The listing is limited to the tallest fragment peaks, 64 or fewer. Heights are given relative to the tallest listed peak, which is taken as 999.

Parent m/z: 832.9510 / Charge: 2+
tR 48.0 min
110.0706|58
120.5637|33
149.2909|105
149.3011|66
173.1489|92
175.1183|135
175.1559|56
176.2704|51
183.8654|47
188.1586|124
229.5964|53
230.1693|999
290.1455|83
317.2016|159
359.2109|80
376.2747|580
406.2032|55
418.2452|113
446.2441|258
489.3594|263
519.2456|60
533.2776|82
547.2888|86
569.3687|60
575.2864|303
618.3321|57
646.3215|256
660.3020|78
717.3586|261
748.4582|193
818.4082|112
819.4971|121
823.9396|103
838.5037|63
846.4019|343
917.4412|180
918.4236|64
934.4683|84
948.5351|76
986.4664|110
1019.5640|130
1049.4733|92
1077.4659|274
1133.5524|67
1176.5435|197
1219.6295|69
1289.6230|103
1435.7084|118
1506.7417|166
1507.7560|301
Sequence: (tmt)-SEEAAEAC(cam)VLK(tmt), 99%
Mods: a TMT 6/10/11-plex tag on the N-terminus, carbamidomethylation on C8 and a TMT 6/10/11-plex tag on K11 | Formula: C65[13C]8H123N15[15N]2O24S | Precursor error: +1.1 ppm | Share of listed intensity explained: 69% | Bond coverage: 10 of 10 | Species: Mus musculus
Peaks accounted for:
whole tag 230.1693
b1+ 317.2016
y1+ 376.2747
a2+ 418.2452
b2+ 446.2441
y2+ 489.3594
a3+ 547.2888
b3+ 575.2864
a4+ 618.3321
b4+ 646.3215
b5+ 717.3586
y4+ 748.4582
a6+ 818.4082
y5+ 819.4971
precursor-H2O++ 823.9396
b6+ 846.4019
b7+ 917.4412
y6+ 948.5351
y7+ 1019.5640
a8+ 1049.4733
b8+ 1077.4659
b9+ 1176.5435
b10+ 1289.6230

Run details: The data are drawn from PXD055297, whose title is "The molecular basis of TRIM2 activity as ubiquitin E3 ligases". Species listed for the study: Homo sapiens and Mus musculus. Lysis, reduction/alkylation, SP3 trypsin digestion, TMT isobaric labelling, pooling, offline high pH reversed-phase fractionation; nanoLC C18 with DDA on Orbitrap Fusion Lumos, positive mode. Recorded for this sample: method: TMT isobaric labelling, high pH reversed-phase fractionation, nanoLC-MS/MS DDA; fraction: fraction 7. Cleaved with trypsin. Fragmentation = HCD.